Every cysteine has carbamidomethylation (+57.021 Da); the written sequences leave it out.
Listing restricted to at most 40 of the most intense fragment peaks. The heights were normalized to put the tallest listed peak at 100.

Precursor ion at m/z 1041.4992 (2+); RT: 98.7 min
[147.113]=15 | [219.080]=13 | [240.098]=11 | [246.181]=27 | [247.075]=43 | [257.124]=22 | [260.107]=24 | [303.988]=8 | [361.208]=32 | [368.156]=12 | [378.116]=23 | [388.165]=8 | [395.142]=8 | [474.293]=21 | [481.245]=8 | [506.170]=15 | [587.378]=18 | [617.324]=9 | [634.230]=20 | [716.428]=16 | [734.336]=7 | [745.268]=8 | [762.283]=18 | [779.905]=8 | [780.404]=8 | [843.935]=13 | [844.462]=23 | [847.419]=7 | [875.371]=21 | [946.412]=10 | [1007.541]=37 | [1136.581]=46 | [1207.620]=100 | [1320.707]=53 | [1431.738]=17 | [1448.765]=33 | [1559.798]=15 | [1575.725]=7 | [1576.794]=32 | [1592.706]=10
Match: DMMQQQLAEYQELLDVK, 99%
Modifications: none
Explained intensity: 81%
Source protein: Lamin-B2 (LMNB2, F1MJI7)
Position in protein: 369-385
Species: Bos taurus
What each peak is:
y10: 1207.620
y11: 1320.707
y9: 1136.581
b2: 247.075
y8: 1007.541
y12: 1448.765
y3: 361.208
y2: 246.181
MQ internal: 260.107
b3: 378.116
QQ internal: 257.124
b7: 875.371
y4: 474.293
b5: 634.230
y5: 587.378
b6: 762.283
y12-NH3: 1431.738
y1: 147.113
y13-NH3: 1559.798
b4: 506.170
a2: 219.080
y14-H2O++: 843.935
b8: 946.412
y13-NH3++: 780.404
y13-H2O++: 779.905
MQQ internal: 388.165
b6-NH3: 745.268

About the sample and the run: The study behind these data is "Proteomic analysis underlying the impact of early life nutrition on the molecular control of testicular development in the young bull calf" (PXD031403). The biological material was derived from Bos taurus. Conditions of this sample: material: testes parenchyma. The peptides come from proteins digested with trypsin. Run on Q Exactive, fragmented with HCD.